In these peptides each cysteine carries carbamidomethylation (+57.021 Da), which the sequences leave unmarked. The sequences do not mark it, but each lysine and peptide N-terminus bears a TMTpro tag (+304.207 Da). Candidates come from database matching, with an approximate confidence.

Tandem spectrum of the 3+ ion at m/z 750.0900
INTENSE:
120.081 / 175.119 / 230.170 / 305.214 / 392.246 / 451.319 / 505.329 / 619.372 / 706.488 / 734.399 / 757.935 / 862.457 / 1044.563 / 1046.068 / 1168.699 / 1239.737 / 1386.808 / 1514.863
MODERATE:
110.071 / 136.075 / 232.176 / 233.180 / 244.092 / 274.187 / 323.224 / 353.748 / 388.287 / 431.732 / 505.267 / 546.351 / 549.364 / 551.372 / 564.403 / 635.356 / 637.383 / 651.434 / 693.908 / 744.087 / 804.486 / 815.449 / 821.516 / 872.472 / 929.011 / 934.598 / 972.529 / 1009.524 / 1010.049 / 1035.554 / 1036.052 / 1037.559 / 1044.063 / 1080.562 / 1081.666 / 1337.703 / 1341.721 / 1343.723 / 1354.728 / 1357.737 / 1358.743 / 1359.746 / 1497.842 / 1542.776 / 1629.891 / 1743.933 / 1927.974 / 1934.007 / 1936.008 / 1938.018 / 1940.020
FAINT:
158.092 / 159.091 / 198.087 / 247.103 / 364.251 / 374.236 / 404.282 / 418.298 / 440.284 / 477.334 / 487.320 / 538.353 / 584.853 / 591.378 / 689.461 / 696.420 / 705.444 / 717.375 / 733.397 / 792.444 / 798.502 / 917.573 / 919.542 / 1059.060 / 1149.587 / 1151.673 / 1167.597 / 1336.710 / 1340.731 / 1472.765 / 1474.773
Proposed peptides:
1) SLNN(deam)QFASFIDKVR, probability 99%
Elemental formula: C89[13C]14H164N22[15N]4O29
Error: -1.2 ppm
Share of listed intensity explained: 59%
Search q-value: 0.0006
Protein: Keratin, type II cytoskeletal 1 (KRT1, P04264)
Residues: 186-199
Protein's organism: Homo sapiens
Observed mass: 2247.248 Da
Order not shown by the fragments: none
Annotated peaks:
* 175.119 = y1
* 274.187 = y2
* 706.488 = y3
* 353.748 = y3++
* 821.516 = y4
* 934.598 = y5
* 1081.666 = y6
* 1168.699 = y7
* 584.853 = y7++
* 1239.737 = y8
* 1386.808 = y9
* 693.908 = y9++
* 1514.863 = y10
* 757.935 = y10++
* 1629.891 = y11
* 815.449 = y11++
* 1743.933 = y12
* 872.472 = y12++
* 929.011 = y13++
* 392.246 = b1
* 505.329 = b2
* 619.372 = b3
* 734.399 = b4
* 862.457 = b5
* 1009.524 = b6
* 1080.562 = b7
* 1167.597 = b8
* 1542.776 = b11
* 158.092 = y1-NH3
* 689.461 = y3-NH3
* 804.486 = y4-NH3
* 917.573 = y5-NH3
* 1151.673 = y7-NH3
* 1497.842 = y10-NH3
* 487.320 = b2-H2O
* 717.375 = b4-NH3
* 1149.587 = b8-H2O
* 364.251 = a1
* 477.334 = a2
* 591.378 = a3
* 744.087 = prec-H2O+++
* 244.092 = int N(deam)Q
* 120.081 = F immonium
* 305.214 = tag ion

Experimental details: The biological material was derived from Homo sapiens. The proteins had been digested by trypsin. Instrument = Orbitrap Exploris 480; fragmentation = HCD.